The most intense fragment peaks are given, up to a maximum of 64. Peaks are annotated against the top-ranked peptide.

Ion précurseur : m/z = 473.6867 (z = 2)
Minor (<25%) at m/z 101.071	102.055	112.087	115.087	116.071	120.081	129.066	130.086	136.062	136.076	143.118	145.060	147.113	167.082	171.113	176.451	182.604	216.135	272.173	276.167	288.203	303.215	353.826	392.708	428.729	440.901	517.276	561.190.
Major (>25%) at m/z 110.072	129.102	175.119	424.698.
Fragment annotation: no ion series assigned
Plausible peptides: unknown
Neutral mass: 945.359 Da

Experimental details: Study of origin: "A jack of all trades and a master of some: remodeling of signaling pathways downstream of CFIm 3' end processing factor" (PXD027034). The sample material stems from Homo sapiens. The spectra were recorded on Q Exactive HF.